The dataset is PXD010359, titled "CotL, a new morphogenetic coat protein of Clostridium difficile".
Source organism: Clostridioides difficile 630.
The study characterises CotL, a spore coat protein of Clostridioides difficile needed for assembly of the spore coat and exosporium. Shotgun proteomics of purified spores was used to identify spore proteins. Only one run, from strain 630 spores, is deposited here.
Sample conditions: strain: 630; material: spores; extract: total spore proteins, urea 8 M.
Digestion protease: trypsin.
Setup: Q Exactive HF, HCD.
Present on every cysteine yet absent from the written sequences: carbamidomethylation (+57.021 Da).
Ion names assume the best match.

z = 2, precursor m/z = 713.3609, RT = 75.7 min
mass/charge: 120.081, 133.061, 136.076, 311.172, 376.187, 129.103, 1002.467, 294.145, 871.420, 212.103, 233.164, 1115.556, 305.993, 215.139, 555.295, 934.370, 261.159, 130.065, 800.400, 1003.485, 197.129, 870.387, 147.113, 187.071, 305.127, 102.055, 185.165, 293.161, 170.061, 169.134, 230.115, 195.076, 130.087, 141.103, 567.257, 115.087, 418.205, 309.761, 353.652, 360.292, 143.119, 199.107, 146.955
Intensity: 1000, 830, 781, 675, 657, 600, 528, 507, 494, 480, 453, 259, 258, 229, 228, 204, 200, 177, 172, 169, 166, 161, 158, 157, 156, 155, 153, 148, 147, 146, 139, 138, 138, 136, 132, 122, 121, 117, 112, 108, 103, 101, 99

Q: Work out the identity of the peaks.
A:
mz,ion
147.113,y1 +K
800.400,y8
1002.467,y10 +MA
1115.556,y11 +I
212.103,b2 +NP
311.172,b3 +V
555.295,b5 +IM
871.420,b9
129.103,y1-H2O
130.087,y1-NH3
195.076,b2-NH3
293.161,b3-H2O
294.145,b3-NH3
169.134,internal-PV-CO
197.129,internal-PV
120.081,immonium F

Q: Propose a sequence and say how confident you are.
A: NPVIMASGTFGFGK, 99%